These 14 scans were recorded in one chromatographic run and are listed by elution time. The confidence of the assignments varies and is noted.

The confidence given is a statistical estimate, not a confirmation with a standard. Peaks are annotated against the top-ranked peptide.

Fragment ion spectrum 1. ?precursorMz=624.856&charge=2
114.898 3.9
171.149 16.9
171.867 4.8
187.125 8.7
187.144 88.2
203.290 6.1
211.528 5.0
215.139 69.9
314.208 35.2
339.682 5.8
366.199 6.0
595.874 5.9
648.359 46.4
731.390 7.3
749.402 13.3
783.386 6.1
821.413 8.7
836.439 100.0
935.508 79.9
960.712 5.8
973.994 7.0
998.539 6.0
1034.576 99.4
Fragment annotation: 836.439 y8 | 1034.576 y10 | 187.144 a2 | 935.508 y9 | 215.139 b2 | 648.359 y6 | 314.208 b3 | 749.402 y7 | 731.390 y7-H2O | 366.199 y7-H2O^2
Hits:
1. TIVVSTPTTTTK (0.90)
Molecular formula: C54H97N13O20
Order taken from the database: T1-I2, P7-K12

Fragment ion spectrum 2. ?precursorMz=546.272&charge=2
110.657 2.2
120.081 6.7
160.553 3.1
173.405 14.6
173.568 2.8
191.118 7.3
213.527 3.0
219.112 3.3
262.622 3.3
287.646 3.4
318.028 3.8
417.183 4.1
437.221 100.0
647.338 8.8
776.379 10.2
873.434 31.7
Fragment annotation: 437.221 y7^2 | 873.434 y7 | 776.379 y6 | 647.338 y5 | 191.118 a2 | 120.081 imm F | 219.112 b2
Hits:
1. FAPEEQ[Deamidated]LTR (0.75)
2. another sequence or form (0.25)

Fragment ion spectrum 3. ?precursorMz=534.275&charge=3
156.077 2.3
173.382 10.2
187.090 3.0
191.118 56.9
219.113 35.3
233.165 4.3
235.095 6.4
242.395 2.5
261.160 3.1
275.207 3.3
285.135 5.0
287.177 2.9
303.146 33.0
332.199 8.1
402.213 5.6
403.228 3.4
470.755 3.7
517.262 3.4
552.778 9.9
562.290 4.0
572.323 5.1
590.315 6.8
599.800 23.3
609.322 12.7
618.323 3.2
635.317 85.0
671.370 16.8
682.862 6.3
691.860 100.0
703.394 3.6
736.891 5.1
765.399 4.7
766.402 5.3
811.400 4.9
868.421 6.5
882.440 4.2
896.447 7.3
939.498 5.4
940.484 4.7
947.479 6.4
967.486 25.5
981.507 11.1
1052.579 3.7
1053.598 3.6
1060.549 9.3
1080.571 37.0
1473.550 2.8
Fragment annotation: 691.860 y12^2 | 635.317 y11^2 | 191.118 a2 | 219.113 b2 | 303.146 y2 | 599.800 y10^2 | 332.199 b3 | 682.862 y12-H2O^2 | 402.213 y3 | 572.323 y5 | 285.135 y2-H2O | 765.399 y13^2 | 233.165 int. FL-CO | 470.755 y8^2 | 261.160 int. FL
Hits:
1. AFLAEERPDAVVHF (0.99)
Molecular formula: C74H109N19O21
Order taken from the database: R7-D9, A10-V11, H13-F14

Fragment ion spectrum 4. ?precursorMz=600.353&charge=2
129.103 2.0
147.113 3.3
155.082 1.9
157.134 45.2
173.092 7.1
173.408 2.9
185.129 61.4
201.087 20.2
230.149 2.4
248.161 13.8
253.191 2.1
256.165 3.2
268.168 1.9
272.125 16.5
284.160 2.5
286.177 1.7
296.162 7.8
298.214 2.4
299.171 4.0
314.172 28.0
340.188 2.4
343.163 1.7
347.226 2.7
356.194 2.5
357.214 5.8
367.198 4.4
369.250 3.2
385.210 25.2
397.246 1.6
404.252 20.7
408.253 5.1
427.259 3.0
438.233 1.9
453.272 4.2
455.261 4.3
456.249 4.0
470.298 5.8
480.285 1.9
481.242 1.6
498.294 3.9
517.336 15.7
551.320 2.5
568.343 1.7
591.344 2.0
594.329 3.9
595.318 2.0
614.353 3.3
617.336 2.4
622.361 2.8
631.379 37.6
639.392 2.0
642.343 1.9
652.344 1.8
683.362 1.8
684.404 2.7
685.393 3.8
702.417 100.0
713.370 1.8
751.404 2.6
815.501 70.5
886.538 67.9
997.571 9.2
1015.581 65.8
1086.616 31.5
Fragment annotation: 702.417 y7 | 815.501 y8 | 886.538 y9 | 1015.581 y10 | 185.129 b2 | 157.134 a2 | 631.379 y6 | 1086.616 y11 | 314.172 b3 | 385.210 b4 | 404.252 y4 | 201.087 int. AQ[Deamidated] | 272.125 int. AQ[Deamidated]A | 517.336 y5 | 248.161 y2 | 997.571 y10-H2O | 296.162 b3-H2O | 173.092 int. AQ[Deamidated]-CO | 470.298 a5 | 357.214 a4 | 408.253 y8^2 | 367.198 b4-H2O | 299.171 int. LAN | 498.294 b5 | 685.393 y7-NH3 | 147.113 y1 | 614.353 y6-NH3 | 256.165 int. ALA | 347.226 y3 | 684.404 y7-H2O | 356.194 int. ANLG | 551.320 b6-H2O | 230.149 y2-H2O | 591.344 parent-H2O^2 | 129.103 y1-H2O | 480.285 b5-H2O | 286.177 a3
Hits:
1. LAQ[Deamidated]ALANLGVTK (0.99)
Molecular formula: C53H94N14O17
Order taken from the database: none

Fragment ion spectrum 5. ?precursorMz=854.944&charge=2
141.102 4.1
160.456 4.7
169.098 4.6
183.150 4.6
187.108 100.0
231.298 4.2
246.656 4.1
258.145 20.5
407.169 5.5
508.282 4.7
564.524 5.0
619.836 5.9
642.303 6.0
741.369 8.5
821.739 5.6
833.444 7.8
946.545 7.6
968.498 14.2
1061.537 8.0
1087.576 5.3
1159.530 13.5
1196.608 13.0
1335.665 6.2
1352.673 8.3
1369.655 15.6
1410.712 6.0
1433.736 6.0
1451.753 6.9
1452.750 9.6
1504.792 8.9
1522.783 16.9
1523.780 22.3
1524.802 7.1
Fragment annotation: 187.108 y2 | 1523.780 b14+i | 258.145 y3 | 1522.783 b14 | 1452.750 b13+i | 1352.673 b12 | 833.444 b7 | 1451.753 b13 | 1433.736 b13-H2O | 169.098 y2-H2O
Hits:
1. ILKEEGYIDGFSVAPA (0.90)
Molecular formula: C79H121N17O25
Order taken from the database: I1-Y7, I8-S12, P15-A16

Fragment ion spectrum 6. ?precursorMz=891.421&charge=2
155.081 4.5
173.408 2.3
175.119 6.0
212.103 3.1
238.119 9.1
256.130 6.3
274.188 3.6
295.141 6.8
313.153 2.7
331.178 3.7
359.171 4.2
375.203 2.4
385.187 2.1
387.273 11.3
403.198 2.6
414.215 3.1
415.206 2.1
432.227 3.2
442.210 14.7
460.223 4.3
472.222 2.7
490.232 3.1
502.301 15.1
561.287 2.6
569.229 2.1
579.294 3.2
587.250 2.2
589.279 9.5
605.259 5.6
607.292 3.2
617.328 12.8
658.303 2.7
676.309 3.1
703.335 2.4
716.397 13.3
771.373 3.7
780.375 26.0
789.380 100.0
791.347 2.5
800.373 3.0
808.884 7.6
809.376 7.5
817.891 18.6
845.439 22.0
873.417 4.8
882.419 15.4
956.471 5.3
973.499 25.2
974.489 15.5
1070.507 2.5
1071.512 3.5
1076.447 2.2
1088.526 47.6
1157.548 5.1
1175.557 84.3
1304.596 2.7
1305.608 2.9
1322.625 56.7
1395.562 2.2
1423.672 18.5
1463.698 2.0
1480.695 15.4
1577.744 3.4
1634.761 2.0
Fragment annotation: 789.380 y14^2 | 1175.557 y10 | 1322.625 y11 | 1088.526 y9 | 780.375 y14-H2O^2 | 973.499 y8 | 845.439 y7 | 817.891 y15^2 | 1423.672 y12 | 1480.695 y13 | 882.419 parent-H2O^2 | 502.301 y4 | 442.210 b5-H2O | 716.397 y6 | 617.328 y5 | 387.273 y3 | 589.279 b6-H2O | 238.119 int. PGT-H2O | 808.884 y15-H2O^2 | 809.376 y15-NH3^2 | 256.130 int. PGT | 175.119 y1 | 605.259 int. PGTFSN[Deamidated] | 956.471 y8-NH3 | 1157.548 y10-H2O | 155.081 int. GP | 460.223 b5 | 359.171 b4 | 331.178 a4 | 274.188 y2 | 1577.744 y14 | 579.294 a6 | 432.227 a5 | 607.292 b6 | 490.232 int. PGTFS | 212.103 int. GPG | 676.309 b7-H2O | 1305.608 y11-NH3 | 313.153 int. GPGT | 403.198 int. PGTF | 1070.507 y9-H2O | 703.335 y12-H2O^2 | 1395.562 b13 | 1634.761 y15
Hits:
1. FGPGTFSN[Deamidated]QEVDDIVR (0.90)
2. FGPGTFSNQ[Deamidated]EVDDIVR (0.10)
Molecular formula: C78H116N20O28
Order taken from the database: none

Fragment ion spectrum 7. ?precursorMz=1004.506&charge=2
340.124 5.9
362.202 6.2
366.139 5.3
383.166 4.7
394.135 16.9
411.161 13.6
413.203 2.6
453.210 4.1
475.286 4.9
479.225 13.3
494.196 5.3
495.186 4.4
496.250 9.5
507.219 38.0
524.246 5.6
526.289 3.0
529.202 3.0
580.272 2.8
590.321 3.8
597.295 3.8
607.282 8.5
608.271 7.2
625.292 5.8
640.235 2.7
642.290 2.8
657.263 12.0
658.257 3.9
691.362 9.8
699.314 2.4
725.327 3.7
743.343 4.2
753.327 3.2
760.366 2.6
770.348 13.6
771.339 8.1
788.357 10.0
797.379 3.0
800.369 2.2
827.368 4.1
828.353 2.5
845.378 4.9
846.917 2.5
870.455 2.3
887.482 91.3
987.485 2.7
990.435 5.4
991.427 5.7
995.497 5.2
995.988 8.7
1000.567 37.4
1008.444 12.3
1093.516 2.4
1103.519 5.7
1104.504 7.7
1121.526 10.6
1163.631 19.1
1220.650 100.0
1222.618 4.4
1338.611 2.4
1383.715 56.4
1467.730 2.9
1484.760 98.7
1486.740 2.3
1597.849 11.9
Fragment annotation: 1220.650 y11 | 1484.760 y13 | 887.482 y8 | 1383.715 y12 | 507.219 b6-NH3 | 1000.567 y9 | 1163.631 y10 | 394.135 b5-NH3 | 411.161 b5 | 770.348 b8-H2O | 1008.444 b10 | 1597.849 y14 | 1121.526 b11 | 788.357 b8 | 691.362 y6 | 496.250 a6 | 995.988 parent-NH3^2 | 607.282 b7-H2O | 1104.504 b11-NH3 | 608.271 b7-NH3 | 362.202 y3 | 340.124 b4 | 625.292 b7 | 1103.519 b11-H2O | 524.246 b6 | 990.435 b10-H2O | 995.497 parent-H2O^2 | 845.378 b9 | 475.286 y4 | 383.166 a5 | 827.368 b9-H2O | 597.295 a7 | 526.289 int. PVTDL | 1467.730 y13-NH3 | 413.203 int. PVTD | 760.366 a8 | 828.353 b9-NH3 | 870.455 y8-NH3
Hits:
1. AGN[Ammonia-loss]NAITYGYLPVTDLSQK (0.35)
2. AGNN[Ammonia-loss]AITYGYLPVTDLSQK (0.35)
3. another sequence or form (0.30)

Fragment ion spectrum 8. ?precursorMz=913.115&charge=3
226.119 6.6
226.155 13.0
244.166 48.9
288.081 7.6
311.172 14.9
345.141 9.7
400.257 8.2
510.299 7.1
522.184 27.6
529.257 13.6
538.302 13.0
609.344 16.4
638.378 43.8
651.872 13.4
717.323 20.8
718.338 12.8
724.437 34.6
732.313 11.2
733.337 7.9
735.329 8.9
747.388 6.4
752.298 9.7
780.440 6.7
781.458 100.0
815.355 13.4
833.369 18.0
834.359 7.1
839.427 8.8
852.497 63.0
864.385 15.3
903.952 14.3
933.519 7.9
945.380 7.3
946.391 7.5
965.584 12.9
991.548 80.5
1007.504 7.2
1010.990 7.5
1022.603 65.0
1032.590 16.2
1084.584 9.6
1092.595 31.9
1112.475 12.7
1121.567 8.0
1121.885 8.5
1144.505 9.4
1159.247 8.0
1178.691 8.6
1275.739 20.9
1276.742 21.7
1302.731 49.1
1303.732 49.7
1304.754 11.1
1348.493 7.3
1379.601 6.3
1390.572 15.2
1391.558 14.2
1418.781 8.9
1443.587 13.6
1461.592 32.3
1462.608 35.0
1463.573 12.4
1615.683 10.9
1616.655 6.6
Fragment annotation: 781.458 y8 | 1022.603 y11 | 852.497 y9 | 244.166 y2 | 638.378 y14^2 | 724.437 y7 | 1461.592 b12 | 1276.742 y14+i | 1275.739 y14 | 717.323 b6-H2O | 864.385 b7 | 1390.572 b11 | 311.172 int. PGVG | 1443.587 b12-H2O | 226.155 y2-H2O | 965.584 y10 | 1112.475 b9 | 1615.683 b14 | 1178.691 y13 | 400.257 y4 | 226.119 int. PQ
Hits:
1. LIDDMFETM[Oxidation]YDAPGVGLAGPQVGVPK with an M+1 precursor (0.98)
Molecular formula: C122H190N28O39S2
Order taken from the database: L1-E7, T8-M9, Y10-D11, P20-V22, G23-V24, P25-K26

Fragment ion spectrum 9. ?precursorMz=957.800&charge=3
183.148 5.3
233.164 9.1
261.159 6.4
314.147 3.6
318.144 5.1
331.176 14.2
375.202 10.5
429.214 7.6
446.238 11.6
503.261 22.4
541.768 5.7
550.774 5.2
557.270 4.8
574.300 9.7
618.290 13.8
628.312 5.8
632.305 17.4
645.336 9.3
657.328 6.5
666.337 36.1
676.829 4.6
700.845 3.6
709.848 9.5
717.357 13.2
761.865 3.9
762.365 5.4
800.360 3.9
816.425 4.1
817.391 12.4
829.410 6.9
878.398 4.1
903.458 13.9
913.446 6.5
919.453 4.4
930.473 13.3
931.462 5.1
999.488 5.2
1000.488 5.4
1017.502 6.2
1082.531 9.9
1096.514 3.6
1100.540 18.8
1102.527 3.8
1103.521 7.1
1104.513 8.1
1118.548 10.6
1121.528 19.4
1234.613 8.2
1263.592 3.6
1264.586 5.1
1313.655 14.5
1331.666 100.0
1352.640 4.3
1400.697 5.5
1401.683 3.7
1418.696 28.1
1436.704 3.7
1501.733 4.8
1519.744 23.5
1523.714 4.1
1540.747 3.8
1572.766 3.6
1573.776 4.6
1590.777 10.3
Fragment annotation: no assignments
Hits: no peptide assigned

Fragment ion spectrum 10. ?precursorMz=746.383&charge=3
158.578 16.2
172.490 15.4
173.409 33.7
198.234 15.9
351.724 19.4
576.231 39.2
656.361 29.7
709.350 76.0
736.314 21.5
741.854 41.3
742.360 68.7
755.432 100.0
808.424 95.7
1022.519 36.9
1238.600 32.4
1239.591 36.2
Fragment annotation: 755.432 b7 | 808.424 y6 | 709.350 y5 | 742.360 y12^2+i | 741.854 y12^2 | 576.231 int. PFSED | 1022.519 y8 | 1238.600 y10 | 656.361 b6
Hits:
1. GEKLDIVPFSEDVVEYLER (0.90)
Molecular formula: C101H157N23O34
Order taken from the database: G1-I6, P8-F9, S10-E11, D12-V13, E15-R19

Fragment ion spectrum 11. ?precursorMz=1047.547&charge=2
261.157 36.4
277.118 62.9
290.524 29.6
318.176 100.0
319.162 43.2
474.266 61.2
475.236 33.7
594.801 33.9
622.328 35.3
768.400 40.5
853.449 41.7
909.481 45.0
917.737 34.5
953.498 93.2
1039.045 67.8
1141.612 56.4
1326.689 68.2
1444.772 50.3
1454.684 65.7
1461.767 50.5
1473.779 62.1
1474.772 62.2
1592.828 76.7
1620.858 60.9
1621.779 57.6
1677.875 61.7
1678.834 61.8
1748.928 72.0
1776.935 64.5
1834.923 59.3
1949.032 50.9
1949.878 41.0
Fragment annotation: 318.176 y3 | 953.498 b7 | 1748.928 a14 | 1326.689 b10 | 1039.045 parent-NH3^2 | 1776.935 b14 | 277.118 b2 | 1474.772 b11+i | 1473.779 b11 | 1677.875 b13 | 474.266 y5 | 1620.858 b12 | 1141.612 y10 | 909.481 y15^2 | 768.400 y7 | 261.157 y2
Hits:
1. FQ[Deamidated]ILMYRPLYFFGVGNK (0.75)
2. another sequence or form (0.25)

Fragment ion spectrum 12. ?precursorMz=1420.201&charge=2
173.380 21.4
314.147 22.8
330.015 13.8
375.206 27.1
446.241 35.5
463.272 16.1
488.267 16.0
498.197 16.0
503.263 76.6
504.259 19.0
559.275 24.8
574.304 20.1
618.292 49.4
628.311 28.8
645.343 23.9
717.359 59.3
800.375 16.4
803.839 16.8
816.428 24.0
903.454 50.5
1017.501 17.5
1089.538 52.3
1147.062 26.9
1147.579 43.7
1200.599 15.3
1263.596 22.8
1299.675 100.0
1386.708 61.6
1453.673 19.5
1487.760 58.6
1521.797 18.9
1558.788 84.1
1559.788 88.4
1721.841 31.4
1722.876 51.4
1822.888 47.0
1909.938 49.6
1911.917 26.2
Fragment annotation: 1299.675 y11 | 1559.788 y14+i | 1558.788 y14 | 503.263 y4 | 1386.708 y12 | 717.359 y6 | 1487.760 y13 | 1089.538 y9 | 903.454 y8 | 1909.938 y17 | 618.292 y5 | 1822.888 y16 | 446.241 b4 | 1721.841 y15 | 628.311 b6-NH3 | 375.206 b3 | 816.428 y7 | 645.343 b6 | 1263.596 b12-H2O | 314.147 int. NAQ | 574.304 b5 | 1017.501 b10
Hits:
1. FLNAQAGDLSTYATSPIWSVVDGPW[Oxidation]K (0.65)
2. FLNAQAGDLSTYATSPIWSVVDGP[Oxidation]WK (0.10)
3. another sequence or form (0.25)

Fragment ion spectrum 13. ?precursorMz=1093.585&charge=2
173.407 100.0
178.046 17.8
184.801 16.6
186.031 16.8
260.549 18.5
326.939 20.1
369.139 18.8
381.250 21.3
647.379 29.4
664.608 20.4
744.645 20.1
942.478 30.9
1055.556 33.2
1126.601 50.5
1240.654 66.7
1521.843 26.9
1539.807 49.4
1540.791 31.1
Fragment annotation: 1240.654 b11 | 1126.601 b10 | 1539.807 b14 | 1055.556 b9 | 942.478 b8 | 647.379 y6 | 381.250 int. PVAL
Hits:
1. AHGLTWLYLANPTTPVALTF (0.90)
Molecular formula: C105H156N24O27
Order taken from the database: A1-Y8, P12-T14, P15-F20

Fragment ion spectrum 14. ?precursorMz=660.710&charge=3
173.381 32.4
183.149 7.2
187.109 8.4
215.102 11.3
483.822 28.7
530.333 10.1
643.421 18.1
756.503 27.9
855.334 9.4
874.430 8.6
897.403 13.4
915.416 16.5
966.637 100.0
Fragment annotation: 966.637 y8 | 483.822 y8^2 | 756.503 y6 | 643.421 y5 | 915.416 b9 | 897.403 b9-H2O | 215.102 b2 | 530.333 y4 | 187.109 a2
Hits:
1. DVVEAGSWAVPIILELIR (0.90)
Molecular formula: C92H150N22O26
Order taken from the database: D1-V2, V3-A9, P11-I12, E15-R18

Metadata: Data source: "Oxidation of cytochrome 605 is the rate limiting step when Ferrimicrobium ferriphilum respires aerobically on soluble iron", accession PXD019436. Sample from Ferrimicrobium acidiphilum DSM 19497. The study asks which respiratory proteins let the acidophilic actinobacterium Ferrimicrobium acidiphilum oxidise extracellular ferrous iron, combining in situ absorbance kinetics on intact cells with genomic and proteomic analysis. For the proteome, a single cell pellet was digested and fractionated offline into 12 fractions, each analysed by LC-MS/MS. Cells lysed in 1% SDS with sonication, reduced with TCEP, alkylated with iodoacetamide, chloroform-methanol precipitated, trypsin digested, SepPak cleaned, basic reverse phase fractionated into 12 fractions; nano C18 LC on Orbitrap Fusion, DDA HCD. Recorded for this sample: strain: DSM 19497; material: cells. Peptides were generated by digestion with trypsin. The measurements used Orbitrap Fusion as the mass spectrometer and HCD for fragmentation.